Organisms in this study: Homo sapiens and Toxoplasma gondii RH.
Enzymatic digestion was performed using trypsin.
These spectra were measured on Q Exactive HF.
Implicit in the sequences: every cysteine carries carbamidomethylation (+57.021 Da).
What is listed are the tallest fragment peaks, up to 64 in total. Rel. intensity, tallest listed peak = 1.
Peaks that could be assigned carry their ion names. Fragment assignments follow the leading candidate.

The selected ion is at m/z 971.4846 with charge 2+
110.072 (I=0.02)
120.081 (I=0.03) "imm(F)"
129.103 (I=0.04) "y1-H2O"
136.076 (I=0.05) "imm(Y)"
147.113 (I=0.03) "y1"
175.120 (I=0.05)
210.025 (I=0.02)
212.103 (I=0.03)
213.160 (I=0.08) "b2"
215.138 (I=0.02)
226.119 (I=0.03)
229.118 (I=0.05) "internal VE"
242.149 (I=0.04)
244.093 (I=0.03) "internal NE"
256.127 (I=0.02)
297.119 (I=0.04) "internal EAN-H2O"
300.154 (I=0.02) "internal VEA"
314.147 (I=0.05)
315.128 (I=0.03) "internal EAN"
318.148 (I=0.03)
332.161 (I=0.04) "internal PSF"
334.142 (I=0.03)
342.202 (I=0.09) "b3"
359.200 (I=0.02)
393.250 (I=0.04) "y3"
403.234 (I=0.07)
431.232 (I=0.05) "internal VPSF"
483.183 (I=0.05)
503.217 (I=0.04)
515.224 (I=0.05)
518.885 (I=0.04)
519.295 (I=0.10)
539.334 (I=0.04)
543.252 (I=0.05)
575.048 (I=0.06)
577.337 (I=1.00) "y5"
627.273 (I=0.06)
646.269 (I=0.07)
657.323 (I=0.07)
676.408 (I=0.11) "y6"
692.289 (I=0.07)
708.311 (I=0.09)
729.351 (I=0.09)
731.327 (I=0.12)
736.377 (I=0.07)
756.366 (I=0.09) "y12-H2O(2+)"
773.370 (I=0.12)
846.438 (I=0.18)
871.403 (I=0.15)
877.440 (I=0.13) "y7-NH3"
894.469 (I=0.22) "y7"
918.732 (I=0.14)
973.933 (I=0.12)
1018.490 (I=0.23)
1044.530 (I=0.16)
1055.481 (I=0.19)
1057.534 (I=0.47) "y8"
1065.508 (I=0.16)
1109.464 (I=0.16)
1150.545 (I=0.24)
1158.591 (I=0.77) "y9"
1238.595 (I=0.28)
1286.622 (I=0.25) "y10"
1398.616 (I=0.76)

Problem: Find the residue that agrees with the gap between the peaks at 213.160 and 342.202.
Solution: Delta = 129.042; match: glutamate (E) (residue mass 129.043).

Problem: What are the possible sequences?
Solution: LVEANEQTYW(diox)VPSFVK, probability 0.90

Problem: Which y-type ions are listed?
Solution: y1, y3, y5, y6, y7, y8, y9 and y10.

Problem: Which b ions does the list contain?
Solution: b2 and b3.

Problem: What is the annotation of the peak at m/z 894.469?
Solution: Ion y7 is the peak at m/z 894.469: the last 7 residues (WVPSFVK), charge 1+.

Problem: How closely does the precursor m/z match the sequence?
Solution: The expected m/z is 971.4833, making the error +1.4 ppm.